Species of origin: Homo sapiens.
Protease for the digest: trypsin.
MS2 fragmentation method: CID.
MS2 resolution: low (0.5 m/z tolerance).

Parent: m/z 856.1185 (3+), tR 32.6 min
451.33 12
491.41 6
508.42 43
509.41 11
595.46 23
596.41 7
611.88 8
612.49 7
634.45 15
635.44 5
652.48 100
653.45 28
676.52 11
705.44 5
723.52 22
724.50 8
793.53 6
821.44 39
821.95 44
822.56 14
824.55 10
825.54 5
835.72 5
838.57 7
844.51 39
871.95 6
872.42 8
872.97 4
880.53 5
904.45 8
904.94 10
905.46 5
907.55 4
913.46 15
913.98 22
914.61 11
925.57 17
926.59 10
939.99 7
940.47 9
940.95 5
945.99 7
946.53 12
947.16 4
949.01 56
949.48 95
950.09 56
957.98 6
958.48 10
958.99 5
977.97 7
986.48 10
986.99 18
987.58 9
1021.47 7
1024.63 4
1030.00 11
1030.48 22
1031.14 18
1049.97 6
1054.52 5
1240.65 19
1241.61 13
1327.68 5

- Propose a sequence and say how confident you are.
  (tmtpro)-SVSSQSSSSVSSQVTTAGSGK(tmtpro) (99%)

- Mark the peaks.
  y(1) (451.33) | y(2) (508.42) | y(2) M+1 (509.41) | y(3) (595.46) | y(3) M+1 (596.41) | y(4)-H2O (634.45) | y(4) (652.48) | y(4) M+1 (653.45) | y(5)-H2O (705.44) | y(5) (723.52) | y(5) M+1 (724.50) | b(5) (793.53) | b(14) 2+ (821.44) | y(6) (824.55) | y(6) M+1 (825.54) | b(15) 2+ (872.42) | b(6) (880.53) | y(7)-H2O (907.55) | y(7) (925.57) | y(7) M+1 (926.59) | b(17)-H2O 2+ (949.01) | b(17) 2+ (958.48) | y(8) (1024.63) | b(8) (1054.52) | b(10) (1240.65) | b(10) M+1 (1241.61) | b(11) (1327.68)

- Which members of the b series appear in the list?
  b5, b6, b8, b10, b11, b14, b15 and b17.

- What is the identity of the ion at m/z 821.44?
  The ion observed at m/z 821.44 is b(14) 2+. It represents the first 14 residues (SVSSQSSSSVSSQV), charge 2+.